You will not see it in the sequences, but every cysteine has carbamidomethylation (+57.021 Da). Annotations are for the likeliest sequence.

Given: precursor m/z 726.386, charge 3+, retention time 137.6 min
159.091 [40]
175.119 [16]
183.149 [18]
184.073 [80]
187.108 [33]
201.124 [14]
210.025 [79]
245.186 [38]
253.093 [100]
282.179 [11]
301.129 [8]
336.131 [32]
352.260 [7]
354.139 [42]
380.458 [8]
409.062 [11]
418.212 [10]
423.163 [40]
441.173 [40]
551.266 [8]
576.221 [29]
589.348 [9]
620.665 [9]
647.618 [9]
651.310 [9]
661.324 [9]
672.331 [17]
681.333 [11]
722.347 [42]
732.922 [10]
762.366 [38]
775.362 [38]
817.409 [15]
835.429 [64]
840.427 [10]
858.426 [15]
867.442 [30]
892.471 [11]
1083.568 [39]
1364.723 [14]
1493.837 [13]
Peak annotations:
* 245.186 = y2
* 253.093 = b2
* 354.139 = b3
* 441.173 = b4
* 651.310 = b6
* 722.347 = b7
* 835.429 = b8
* 762.366 = b14++
* 867.442 = b16++
* 336.131 = b3-H2O
* 423.163 = b4-H2O
* 817.409 = b8-H2O
* 858.426 = b16-H2O++
* 201.124 = int(IS)
* 282.179 = int(PLA)
* 301.129 = int(HY)
Putative peptide: DHTSPLALISGMHYPLAQLI
Probability correct: 0.90
Molecular formula: C99H157N25O28S | Bond coverage: 9 of 19 | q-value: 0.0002 | Precursor neutral mass: 2176.136 Da

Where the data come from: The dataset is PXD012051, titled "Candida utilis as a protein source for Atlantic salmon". In terms of species, the sample is from Salmo salar. Conditions of this sample: material: blood plasma. Protein cleavage by trypsin. Tandem mass spectra were obtained on Q Exactive.